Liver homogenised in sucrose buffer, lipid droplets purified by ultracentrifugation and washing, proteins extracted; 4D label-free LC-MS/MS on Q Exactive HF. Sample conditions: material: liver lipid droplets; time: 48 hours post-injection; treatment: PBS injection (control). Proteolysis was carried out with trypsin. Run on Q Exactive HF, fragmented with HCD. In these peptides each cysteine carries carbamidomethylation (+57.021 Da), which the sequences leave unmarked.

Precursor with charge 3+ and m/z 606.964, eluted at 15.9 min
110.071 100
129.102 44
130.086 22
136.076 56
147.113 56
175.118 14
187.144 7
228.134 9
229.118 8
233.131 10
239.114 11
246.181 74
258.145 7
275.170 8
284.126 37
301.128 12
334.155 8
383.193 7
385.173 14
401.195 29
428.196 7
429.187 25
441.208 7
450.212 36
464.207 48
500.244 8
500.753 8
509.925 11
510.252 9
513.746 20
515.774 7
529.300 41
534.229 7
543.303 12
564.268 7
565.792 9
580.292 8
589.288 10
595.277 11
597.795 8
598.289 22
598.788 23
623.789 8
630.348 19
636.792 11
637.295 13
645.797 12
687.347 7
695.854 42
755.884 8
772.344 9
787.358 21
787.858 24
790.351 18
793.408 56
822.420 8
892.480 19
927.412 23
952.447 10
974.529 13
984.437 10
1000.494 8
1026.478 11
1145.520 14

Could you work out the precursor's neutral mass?
1817.870 Da, found by subtracting 1.00728 from the m/z and multiplying the difference by 3.

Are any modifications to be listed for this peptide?
No, none.

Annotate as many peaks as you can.
110.071 (H immonium), 129.102 (y1-H2O+), 130.086 (y1-NH3+), 136.076 (Y immonium), 147.113 (y1+), 239.114 (int. TH), 246.181 (y2+), 284.126 (int. PAD), 301.128 (int. YH), 383.193 (int. PADV), 385.173 (int. TPAD), 401.195 (a4+), 429.187 (b4+), 464.207 (b8++), 509.925 (y13+++), 513.746 (b9++), 529.300 (y5+), 565.792 (y10++), 595.277 (b10++), 630.348 (y6+), 636.792 (b11-H2O++), 637.295 (b11-H2O++ M+1), 645.797 (b11++), 687.347 (y12-NH3++), 695.854 (y12++), 772.344 (b7-H2O+), 787.358 (b14++), 787.858 (b14++ M+1), 790.351 (b7+), 793.408 (y7+), 892.480 (y8+), 927.412 (b8+), 1026.478 (b9+)

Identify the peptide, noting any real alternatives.
GAYHPYTHVYTPADVK 99%